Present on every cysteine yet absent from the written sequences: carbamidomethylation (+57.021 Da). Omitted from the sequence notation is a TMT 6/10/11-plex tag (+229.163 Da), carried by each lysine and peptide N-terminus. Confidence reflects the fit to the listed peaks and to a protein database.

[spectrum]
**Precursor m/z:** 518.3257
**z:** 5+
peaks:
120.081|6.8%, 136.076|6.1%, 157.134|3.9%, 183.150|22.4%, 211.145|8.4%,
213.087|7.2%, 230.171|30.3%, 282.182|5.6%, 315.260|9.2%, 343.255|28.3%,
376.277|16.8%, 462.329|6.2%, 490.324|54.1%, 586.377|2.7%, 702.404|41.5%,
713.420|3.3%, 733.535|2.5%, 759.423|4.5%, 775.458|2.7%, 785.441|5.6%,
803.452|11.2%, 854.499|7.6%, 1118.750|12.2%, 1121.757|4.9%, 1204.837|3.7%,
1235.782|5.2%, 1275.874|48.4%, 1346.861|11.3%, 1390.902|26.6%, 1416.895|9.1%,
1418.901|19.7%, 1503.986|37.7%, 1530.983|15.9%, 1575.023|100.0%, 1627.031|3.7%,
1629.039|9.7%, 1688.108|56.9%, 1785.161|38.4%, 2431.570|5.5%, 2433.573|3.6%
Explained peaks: 120.081 F immonium; 183.150 int. PL-CO; 211.145 int. PL; 213.087 int. PD; 230.171 tag ion; 282.182 int. PLA; 315.260 a1; 343.255 b1; 376.277 y1; 462.329 a2; 490.324 b2; 702.404 b4; 733.535 y2; 775.458 a5; 785.441 b5-H2O; 803.452 b5; 1204.837 y4; 1275.874 y5; 1390.902 y6; 1503.986 y7; 1575.023 y8; 1688.108 y9; 1785.161 y10
Leading candidate: LFPDTPLALDANKKK
Confidence: 0.99
Elemental formula: C109[13C]16H207N23[15N]4O30
Calculated monoisotopic mass: 2586.5920 Da
Precursor error: +0.0 ppm
Bond coverage: 12 of 14
Protein: Interleukin enhancer-binding factor 3 (ILF3, Q12906)
Protein positions: 588-602
Species: Homo sapiens
Neutral mass: 2586.592 Da
Order not shown by the fragments: P3-D4, N12-K13

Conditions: The sample comes from Homo sapiens. Sample conditions: strain: iPSC line with NKX2-1 GFP and SFTPC tdTomato reporters; material: iPSC-derived alveolar epithelial type 2 cells; genotype: doxycycline-inducible KRAS G12D in AAVS1; extract: whole proteome; tmt mix: doxycycline vs vehicle. The digest was prepared with trypsin. For these measurements the instrument was Q Exactive HF-X. Note that fragments of known charge are reported as if singly charged.